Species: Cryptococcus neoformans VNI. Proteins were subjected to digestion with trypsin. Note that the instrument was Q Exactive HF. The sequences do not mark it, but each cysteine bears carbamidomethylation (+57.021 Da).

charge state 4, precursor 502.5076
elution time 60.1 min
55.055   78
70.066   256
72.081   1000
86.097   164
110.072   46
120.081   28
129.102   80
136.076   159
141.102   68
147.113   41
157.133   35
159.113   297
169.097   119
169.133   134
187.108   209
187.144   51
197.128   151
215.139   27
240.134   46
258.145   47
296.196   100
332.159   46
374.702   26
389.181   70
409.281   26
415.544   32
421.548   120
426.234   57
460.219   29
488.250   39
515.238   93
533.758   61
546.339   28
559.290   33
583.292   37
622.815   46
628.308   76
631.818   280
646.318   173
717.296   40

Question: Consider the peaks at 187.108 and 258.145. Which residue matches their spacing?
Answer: Observed difference: 71.037. Matching residue: alanine (A). Residue mass: 71.037.

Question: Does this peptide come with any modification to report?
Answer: Nope.

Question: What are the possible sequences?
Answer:
1) SVAPAYGVPVVLHSDHCAK | 99%

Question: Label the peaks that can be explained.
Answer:
70.066: imm(P)
72.081: imm(V)
86.097: imm(L/I)
110.072: imm(H)
129.102: y1-H2O+
136.076: imm(Y)
147.113: y1+
159.113: a2+
169.097: b2-H2O+
169.133: internal VP-CO
187.108: b2+
197.128: internal VP
240.134: b3-H2O+
258.145: b3+
296.196: internal VPV
332.159: internal PAY
389.181: internal PAYG
409.281: internal PVVL
421.548: y11+++
426.234: b5+
488.250: internal PAYGV
515.238: y4+
533.758: y9++
546.339: internal PVVLH
583.292: y10++
622.815: y11-H2O++
628.308: b7-H2O+
631.818: y11++
646.318: b7+
717.296: y6+